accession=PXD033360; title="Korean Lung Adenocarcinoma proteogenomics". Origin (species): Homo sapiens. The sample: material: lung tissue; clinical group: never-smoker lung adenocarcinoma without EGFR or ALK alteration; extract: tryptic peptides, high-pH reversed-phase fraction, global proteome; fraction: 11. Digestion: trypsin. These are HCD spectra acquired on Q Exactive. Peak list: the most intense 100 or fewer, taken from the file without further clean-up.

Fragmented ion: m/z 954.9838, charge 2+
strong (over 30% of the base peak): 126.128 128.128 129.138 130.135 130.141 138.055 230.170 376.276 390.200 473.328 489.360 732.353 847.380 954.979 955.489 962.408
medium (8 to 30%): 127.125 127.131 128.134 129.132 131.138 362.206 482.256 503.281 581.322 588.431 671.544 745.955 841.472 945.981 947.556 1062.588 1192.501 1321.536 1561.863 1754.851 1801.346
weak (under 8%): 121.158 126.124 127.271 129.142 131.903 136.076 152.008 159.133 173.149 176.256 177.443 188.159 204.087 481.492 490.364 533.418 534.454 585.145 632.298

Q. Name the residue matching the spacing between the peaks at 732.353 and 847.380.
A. Observed difference: 115.027. Matching residue: aspartate (D). Residue mass: 115.027.

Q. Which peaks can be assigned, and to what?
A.
376.276,y1
489.360,y2
588.431,y3
947.556,y6
1062.588,y7
390.200,b1
503.281,b2
732.353,b4
847.380,b5
962.408,b6
1192.501,b8
1321.536,b9
362.206,a1
945.981,p-H2O++
954.979,p++
230.170,whole tag
126.124,reporter ion
126.128,reporter ion
127.125,reporter ion
127.131,reporter ion
128.128,reporter ion
128.134,reporter ion
129.132,reporter ion
129.138,reporter ion
129.142,reporter ion
130.135,reporter ion
130.141,reporter ion
131.138,reporter ion
490.364,y2 M+1
955.489,p++ M+1

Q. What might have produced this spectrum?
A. {"(tmt)-C(cam)LNDDDETEVLK(tmt)": "almost certain"}

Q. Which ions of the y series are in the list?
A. y1, y2, y3, y6 and y7.

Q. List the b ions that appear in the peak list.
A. b1, b2, b4, b5, b6, b8 and b9.

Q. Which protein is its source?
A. X-ray repair cross-complementing protein 5 (XRCC5, P13010), residues 296 to 307.